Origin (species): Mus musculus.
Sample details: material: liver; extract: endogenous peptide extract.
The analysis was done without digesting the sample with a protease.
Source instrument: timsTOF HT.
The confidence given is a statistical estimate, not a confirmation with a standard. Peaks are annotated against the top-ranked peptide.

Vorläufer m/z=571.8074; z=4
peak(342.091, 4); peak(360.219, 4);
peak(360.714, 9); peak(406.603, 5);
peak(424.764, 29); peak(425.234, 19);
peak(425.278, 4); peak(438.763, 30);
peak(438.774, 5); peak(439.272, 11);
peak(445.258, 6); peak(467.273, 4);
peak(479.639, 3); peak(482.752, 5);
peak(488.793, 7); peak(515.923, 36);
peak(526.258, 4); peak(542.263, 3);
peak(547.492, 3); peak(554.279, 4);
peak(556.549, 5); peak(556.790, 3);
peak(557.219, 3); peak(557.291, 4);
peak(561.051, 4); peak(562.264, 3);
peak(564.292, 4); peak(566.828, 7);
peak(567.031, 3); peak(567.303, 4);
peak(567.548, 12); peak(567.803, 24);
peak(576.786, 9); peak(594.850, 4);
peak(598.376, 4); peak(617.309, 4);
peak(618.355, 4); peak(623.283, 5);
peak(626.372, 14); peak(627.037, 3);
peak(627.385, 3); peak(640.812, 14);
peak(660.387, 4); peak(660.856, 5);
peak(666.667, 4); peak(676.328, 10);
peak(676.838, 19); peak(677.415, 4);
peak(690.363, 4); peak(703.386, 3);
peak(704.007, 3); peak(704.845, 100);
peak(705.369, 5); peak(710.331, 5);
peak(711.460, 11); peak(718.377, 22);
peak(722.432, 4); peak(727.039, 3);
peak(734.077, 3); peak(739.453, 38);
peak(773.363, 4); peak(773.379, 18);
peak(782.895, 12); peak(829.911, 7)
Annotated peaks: y5(2+) (360.714); y6(2+) (425.234); b8(2+) (438.763); b9(2+) (467.273); y7(2+) (482.752); y13(3+) (515.923); y8(2+) (526.258); internal EERF (562.264); b11(2+) (566.828); prec-H2O(4+) (567.303); prec-NH3(4+) (567.548); prec-NH3(4+) isotope (567.803); y9(2+) (576.786); a6 (598.376); b17(3+) (617.309); b6 (626.372); y10(2+) (640.812); b13(2+) (660.856); y11(2+) (676.328); y5-NH3 (703.386); y12(2+) (704.845); a7 (711.460); b14(2+) (718.377); b7-NH3 (722.432); b7 (739.453); y13(2+) (773.379); b15(2+) (782.895); y14(2+) (829.911)
Candidates, best first:
1. AQRAKALHGAQTSDEERFLR - 99%
Chemical formula: C96H158N34O31 | Precursor mass error: +7.6 ppm | Matched intensity: 70% | Bond coverage: 11 of 19 | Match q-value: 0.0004 | From protein: SRA stem-loop-interacting RNA-binding protein, mitochondrial (Slirp, Q9D8T7) | Residues: 93-112 | Measured neutral mass: 2283.200 Da